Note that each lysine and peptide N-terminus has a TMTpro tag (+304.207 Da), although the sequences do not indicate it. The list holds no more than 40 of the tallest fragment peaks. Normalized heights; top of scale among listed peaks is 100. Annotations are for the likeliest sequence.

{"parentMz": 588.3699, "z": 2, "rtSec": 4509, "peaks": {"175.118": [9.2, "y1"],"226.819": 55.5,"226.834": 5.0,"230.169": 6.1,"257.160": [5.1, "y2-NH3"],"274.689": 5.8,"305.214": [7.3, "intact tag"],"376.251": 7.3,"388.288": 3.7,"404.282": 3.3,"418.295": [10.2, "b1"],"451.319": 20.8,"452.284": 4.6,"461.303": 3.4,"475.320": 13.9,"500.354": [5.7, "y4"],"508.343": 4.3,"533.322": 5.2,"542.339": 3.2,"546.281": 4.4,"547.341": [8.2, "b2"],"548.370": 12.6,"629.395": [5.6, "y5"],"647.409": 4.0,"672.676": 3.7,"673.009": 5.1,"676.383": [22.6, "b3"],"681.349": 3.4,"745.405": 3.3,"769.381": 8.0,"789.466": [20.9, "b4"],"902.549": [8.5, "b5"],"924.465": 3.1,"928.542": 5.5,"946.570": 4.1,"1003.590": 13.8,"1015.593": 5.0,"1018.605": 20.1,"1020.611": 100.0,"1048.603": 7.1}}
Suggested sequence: LEELIVR
How sure: 99%
Elemental formula: C47[13C]7H95N11[15N]2O15 | Monoisotopic mass: 1174.7246 Da | Matched intensity: 23% | Bond coverage: 6 of 6 | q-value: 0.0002 | Taxon: Bdellovibrio bacteriovorus | Observed mass: 1174.725 Da | Stretches of unproven order: none

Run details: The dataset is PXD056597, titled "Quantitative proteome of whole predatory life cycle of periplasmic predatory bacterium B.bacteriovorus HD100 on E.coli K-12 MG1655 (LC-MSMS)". The sample analysed here came from Bdellovibrio bacteriovorus HD100. Sample conditions: strain: HD100 and K-12 MG1655; material: cell pellet; genotype: wild type; medium: Ca/HEPES buffer. The proteins underwent trypsin digestion. Instrument of acquisition: Orbitrap Fusion Lumos.